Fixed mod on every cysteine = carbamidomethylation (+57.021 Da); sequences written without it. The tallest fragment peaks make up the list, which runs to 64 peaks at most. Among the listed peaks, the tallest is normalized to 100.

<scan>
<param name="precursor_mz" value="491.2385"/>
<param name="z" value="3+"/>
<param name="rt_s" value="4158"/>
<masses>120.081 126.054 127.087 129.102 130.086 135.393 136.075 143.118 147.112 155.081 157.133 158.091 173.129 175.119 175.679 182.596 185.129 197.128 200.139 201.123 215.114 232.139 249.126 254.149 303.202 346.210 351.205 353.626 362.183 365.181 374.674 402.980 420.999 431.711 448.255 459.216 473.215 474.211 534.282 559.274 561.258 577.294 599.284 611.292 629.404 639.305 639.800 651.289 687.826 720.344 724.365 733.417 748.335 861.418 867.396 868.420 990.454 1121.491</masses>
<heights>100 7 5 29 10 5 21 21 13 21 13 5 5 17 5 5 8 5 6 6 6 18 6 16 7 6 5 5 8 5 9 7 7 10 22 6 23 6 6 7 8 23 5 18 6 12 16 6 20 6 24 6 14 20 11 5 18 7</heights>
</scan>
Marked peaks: 175.12 [y1 +R] | 448.26 [y4 +TAT] | 577.29 [y5 +E] | 724.37 [y6 +F] | 861.42 [y7 +H] | 990.45 [y8 +E] | 1121.49 [y9 +M] | 561.26 [y9^2+] | 639.31 [y11^2+ +GV] | 687.83 [y12^2+ +P] | 351.21 [b4] | 611.29 [b6 +ME] | 748.34 [b7 +H] | 374.67 [b7^2+] | 158.09 [y1-17] | 559.27 [y5-18] | 127.09 [int PG-28] | 155.08 [int PG] | 254.15 [int PGV] | 651.29 [int PGVMEH] | 120.08 [imm(F)]
Suggested sequence: PPGVMEHFETATR
Conf.: secure, 99%
Modifications: none
Precursor error: +0.8 ppm
Intensity explained: 53%
Bond coverage: 9 of 12
Neutral mass: 1470.694 Da
Peptide ends: one end was not made by the enzyme
Order not fixed by the main ion series: G3-V4, T10-T12

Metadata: Digestion was done with trypsin. Measurements were performed with Q Exactive HF as the instrument.